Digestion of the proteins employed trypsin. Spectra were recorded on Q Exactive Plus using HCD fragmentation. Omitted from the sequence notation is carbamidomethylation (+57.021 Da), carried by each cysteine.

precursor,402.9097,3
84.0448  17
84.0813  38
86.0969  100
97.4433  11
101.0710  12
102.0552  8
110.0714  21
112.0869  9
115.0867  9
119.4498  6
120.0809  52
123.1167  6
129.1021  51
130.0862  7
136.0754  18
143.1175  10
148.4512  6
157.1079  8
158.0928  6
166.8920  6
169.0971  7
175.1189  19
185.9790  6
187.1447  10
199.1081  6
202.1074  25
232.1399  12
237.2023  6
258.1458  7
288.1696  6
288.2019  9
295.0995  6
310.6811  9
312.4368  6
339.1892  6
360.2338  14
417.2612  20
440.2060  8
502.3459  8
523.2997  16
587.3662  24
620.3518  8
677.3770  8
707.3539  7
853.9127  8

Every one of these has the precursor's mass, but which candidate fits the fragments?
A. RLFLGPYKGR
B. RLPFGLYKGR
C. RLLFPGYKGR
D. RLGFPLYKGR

Choose A, RLFLGPYKGR. How many b and y ions match? 10 for A, 4 for B, 6 for C and 4 for D.

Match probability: 99%
Peak labels: 84.0813 -> Imm-K-NH3; 86.0969 -> Imm-L/I; 112.0869 -> Imm-R-NH3; 120.0809 -> Imm-F; 136.0754 -> Imm-Y; 157.1079 -> y1-H2O; 158.0928 -> y1-NH3; 175.1189 -> y1; 232.1399 -> y2; 310.6811 -> y5++; 339.1892 -> y6++; 360.2338 -> y3; 417.2612 -> b3; 523.2997 -> y4; 587.3662 -> b5; 620.3518 -> y5; 677.3770 -> y6